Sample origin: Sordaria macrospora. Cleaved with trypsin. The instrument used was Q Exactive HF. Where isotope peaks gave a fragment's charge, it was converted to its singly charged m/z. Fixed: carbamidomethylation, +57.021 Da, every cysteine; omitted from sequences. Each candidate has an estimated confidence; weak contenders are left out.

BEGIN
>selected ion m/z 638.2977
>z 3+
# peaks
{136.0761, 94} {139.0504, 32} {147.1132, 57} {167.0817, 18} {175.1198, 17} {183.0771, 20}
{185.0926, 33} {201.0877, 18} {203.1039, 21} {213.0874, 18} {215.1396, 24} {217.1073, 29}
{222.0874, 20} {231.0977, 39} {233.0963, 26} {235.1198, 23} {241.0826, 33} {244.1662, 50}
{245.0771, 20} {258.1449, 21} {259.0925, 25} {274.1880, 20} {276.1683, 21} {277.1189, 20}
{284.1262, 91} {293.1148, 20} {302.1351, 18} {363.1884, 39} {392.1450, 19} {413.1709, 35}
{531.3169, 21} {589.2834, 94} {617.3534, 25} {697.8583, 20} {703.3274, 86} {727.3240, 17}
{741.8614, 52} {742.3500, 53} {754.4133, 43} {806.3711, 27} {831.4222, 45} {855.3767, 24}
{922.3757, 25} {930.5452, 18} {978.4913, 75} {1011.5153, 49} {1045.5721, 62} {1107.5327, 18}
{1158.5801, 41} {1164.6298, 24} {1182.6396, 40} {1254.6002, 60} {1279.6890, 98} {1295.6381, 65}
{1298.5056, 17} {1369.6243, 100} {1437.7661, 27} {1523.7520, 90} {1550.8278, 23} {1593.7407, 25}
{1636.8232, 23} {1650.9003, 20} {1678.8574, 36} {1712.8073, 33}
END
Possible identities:
#1 [+27.9949]-TATEIDFEFKNPESEK [75%]
#2 T[+27.9949]ATEIDFEFKNPESEK [15%]
Protein: Biotin carboxylase (SMACR_09567, A0A8S8ZG96); Protein positions: 420-435
Fragment assignments, assuming the first: 147.1132: y1 +K; 363.1884: y3 +SE; 589.2834: y5 +PE; 703.3274: y6 +N; 831.4222: y7 +K; 978.4913: y8 +F; 1107.5327: y9 +E; 1254.6002: y10 +F; 1369.6243: y11 +D; 741.8614: y12^2 +I; 1712.8073: y14 +TE; 201.0877: b2 +[+27.9949]-TA; 302.1351: b3 +T; 258.1449: y2-18; 1593.7407: y13-18; 183.0771: b2-18; 284.1262: b3-18; 413.1709: b4-18; 392.1450: int. DFE